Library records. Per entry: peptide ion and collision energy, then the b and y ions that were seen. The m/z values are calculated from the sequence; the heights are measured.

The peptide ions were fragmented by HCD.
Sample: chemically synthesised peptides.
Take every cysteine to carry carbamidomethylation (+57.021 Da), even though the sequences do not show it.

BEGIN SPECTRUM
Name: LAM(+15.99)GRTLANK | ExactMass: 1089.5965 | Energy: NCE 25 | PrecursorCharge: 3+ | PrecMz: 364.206
147.113: 9.84 (y1)
185.128: 9.61 (b2)
261.156: 4.26 (y2)
380.227: 7.43 (y7++)
453.745: 42.16 (y8++)
489.263: 100.00 (y9++)
646.334: 6.06 (b6)
END SPECTRUM

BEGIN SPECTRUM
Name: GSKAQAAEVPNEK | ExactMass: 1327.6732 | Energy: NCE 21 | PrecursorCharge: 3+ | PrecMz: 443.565
145.061: 1.43 (b2)
147.113: 0.88 (y1)
236.629: 2.66 (b5++)
244.129: 15.84 (y4++)
272.148: 9.81 (b6++)
273.156: 1.09 (b3)
276.155: 1.52 (y2)
293.663: 18.43 (y5++)
307.666: 10.36 (b7++)
358.185: 3.21 (y6++)
372.188: 12.68 (b8++)
390.198: 3.35 (y3)
393.703: 1.92 (y7++)
421.722: 5.31 (b9++)
429.222: 1.03 (y8++)
472.251: 8.45 (b5)
487.251: 100.00 (y4)
527.270: 1.65 (b11++)
543.289: 30.37 (b6)
586.320: 26.78 (y5)
592.817: 4.45 (y11++)
614.326: 11.49 (b7)
636.333: 1.14 (y12++)
715.362: 47.85 (y6)
743.368: 41.65 (b8)
786.399: 7.93 (y7)
842.437: 2.95 (b9)
857.436: 2.19 (y8)
END SPECTRUM

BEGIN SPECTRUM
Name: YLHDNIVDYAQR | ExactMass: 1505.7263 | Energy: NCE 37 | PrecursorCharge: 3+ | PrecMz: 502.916
175.119: 20.54 (y1)
187.611: 0.33 (y3++)
265.124: 0.32 (b4++)
277.155: 0.73 (b2)
303.178: 9.25 (y2)
322.145: 2.84 (b5++)
326.656: 0.50 (y5++)
374.215: 29.57 (y3)
414.214: 13.83 (b3)
529.241: 12.16 (b4)
537.278: 63.87 (y4)
547.267: 0.75 (y9++)
643.283: 50.54 (b5)
652.305: 100.00 (y5)
751.373: 15.67 (y6)
756.367: 27.56 (b6)
855.436: 0.69 (b7)
864.457: 0.38 (y7)
970.463: 2.01 (b8)
978.500: 0.44 (y8)
1093.527: 0.39 (y9)
END SPECTRUM

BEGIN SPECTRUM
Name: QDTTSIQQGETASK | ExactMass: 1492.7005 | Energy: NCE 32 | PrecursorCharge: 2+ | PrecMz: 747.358
147.113: 16.09 (y1)
234.145: 46.80 (y2)
244.093: 54.64 (b2)
305.182: 25.83 (y3)
345.140: 25.85 (b3)
406.230: 51.46 (y4)
424.709: 2.89 (y8++)
446.188: 8.13 (b4)
481.251: 2.24 (y9++)
533.220: 5.42 (b5)
535.272: 14.01 (y5)
575.291: 2.04 (y11++)
592.294: 85.50 (y6)
646.304: 3.90 (b6)
720.352: 66.94 (y7)
774.363: 2.98 (b7)
848.411: 100.00 (y8)
902.421: 1.61 (b8)
961.495: 61.38 (y9)
1048.527: 84.96 (y10)
1149.575: 47.90 (y11)
1250.622: 43.02 (y12)
1347.602: 2.78 (b13)
1365.649: 15.75 (y13)
END SPECTRUM

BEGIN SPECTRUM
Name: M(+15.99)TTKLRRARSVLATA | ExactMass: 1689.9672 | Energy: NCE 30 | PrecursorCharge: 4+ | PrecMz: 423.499
191.103: 15.52 (y2)
249.090: 0.98 (b2)
394.735: 1.68 (y8++)
406.568: 2.08 (b10+++)
439.591: 4.44 (b11+++)
474.292: 7.16 (y5)
477.286: 36.74 (b12+++)
481.635: 8.73 (y13+++)
500.965: 100.00 (b13+++)
515.318: 8.58 (y14+++)
534.647: 39.23 (b14+++)
658.883: 1.17 (b11++)
715.425: 5.02 (b12++)
750.943: 7.50 (b13++)
END SPECTRUM

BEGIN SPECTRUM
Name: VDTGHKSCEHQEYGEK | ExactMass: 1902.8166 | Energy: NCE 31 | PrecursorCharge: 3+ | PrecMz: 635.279
147.113: 46.69 (y1)
215.103: 50.45 (b2)
333.177: 21.11 (y3)
445.704: 27.97 (y7++)
496.240: 32.61 (y4)
510.225: 17.72 (y8++)
510.231: 17.72 (b5)
576.249: 32.58 (b10++)
590.240: 16.32 (y9++)
625.283: 25.81 (y5)
633.756: 39.67 (y10++)
638.326: 8.00 (b6)
640.278: 7.80 (b11++)
697.804: 55.63 (y11++)
704.799: 40.56 (b12++)
753.341: 39.10 (y6)
766.333: 48.51 (y12++)
786.331: 15.80 (b13++)
794.844: 53.69 (y13++)
814.842: 25.97 (b14++)
845.368: 100.00 (y14++)
879.363: 50.32 (b15++)
890.400: 21.66 (y7)
902.881: 98.73 (y15++)
1014.431: 14.27 (b9)
1019.443: 5.00 (y8)
1151.490: 4.38 (b10)
1266.505: 18.02 (y10)
END SPECTRUM

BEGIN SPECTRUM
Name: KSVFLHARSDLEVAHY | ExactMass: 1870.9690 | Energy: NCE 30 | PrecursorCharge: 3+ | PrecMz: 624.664
182.081: 100.00 (y1)
216.134: 9.71 (b2)
319.140: 75.86 (y2)
580.788: 11.68 (y10++)
649.318: 20.14 (y11++)
692.373: 37.40 (b12++)
705.860: 14.43 (y12++)
741.907: 26.26 (b13++)
777.425: 75.14 (b14++)
779.394: 30.66 (y13++)
828.928: 23.72 (y14++)
872.444: 75.75 (y15++)
END SPECTRUM

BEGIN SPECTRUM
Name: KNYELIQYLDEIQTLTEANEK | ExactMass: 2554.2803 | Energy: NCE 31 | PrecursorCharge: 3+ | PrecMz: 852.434
136.074: 46.97 (Imm-Y)
147.113: 8.16 (y1)
243.145: 1.97 (b2)
276.155: 7.82 (y2)
381.213: 7.49 (b6++)
390.198: 31.71 (y3)
406.208: 10.54 (b3)
445.243: 10.56 (b7++)
453.232: 1.40 (y8++)
461.235: 44.56 (y4)
526.774: 13.87 (b8++)
535.251: 13.82 (b4)
583.316: 5.03 (b9++)
590.278: 39.06 (y5)
640.830: 5.53 (b10++)
648.335: 45.68 (b5)
691.326: 100.00 (y6)
705.351: 7.76 (b11++)
761.419: 67.09 (b6)
804.410: 56.49 (y7)
876.446: 5.24 (b14++)
889.478: 65.53 (b7)
905.457: 95.75 (y8)
1033.516: 67.24 (y9)
1052.541: 38.99 (b8)
1146.600: 17.54 (y10)
1165.625: 16.85 (b9)
1275.643: 5.66 (y11)
1280.652: 17.77 (b10)
1390.670: 12.06 (y12)
1409.695: 30.91 (b11)
1503.754: 4.01 (y13)
1522.779: 6.82 (b12)
END SPECTRUM